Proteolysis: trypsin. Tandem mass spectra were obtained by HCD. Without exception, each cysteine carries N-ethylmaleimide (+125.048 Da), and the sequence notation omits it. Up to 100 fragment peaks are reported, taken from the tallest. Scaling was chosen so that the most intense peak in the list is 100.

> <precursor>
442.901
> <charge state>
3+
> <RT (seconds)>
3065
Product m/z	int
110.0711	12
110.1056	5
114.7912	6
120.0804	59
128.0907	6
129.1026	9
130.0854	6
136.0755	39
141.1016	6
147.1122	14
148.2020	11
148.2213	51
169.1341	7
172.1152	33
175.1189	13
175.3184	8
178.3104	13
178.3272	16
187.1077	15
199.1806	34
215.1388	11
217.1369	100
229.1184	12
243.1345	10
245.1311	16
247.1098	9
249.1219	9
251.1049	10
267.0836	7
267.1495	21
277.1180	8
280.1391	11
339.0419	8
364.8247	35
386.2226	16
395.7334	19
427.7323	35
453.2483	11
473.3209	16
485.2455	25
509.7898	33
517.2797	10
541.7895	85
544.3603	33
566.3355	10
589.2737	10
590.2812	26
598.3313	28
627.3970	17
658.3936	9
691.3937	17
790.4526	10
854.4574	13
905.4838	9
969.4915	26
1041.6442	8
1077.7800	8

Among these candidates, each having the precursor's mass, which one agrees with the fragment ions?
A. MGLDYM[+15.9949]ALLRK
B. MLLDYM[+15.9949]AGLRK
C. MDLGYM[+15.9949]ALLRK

MLLDYM[+15.9949]AGLRK (B).

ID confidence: confident, 99%
Annotation: y1-H2O (129.1026), y1-NH3 (130.0854), Y immonium (136.0755), y1 (147.1122), a2 (217.1369), LD internal (229.1184), b2 (245.1311), y7-CH4SO 2+ (395.7334), y7 2+ (427.7323), y8-CH4SO 2+ (453.2483), y4 (473.3209), y8 2+ (485.2455), y9-CH4SO 2+ (509.7898), y9 2+ (541.7895), y5 (544.3603), y10-CH4SO 2+ (566.3355), y10 2+ (598.3313), y6-CH4SO (627.3970), y6 (691.3937), y7 (854.4574), y8-CH4SO (905.4838), y8 (969.4915)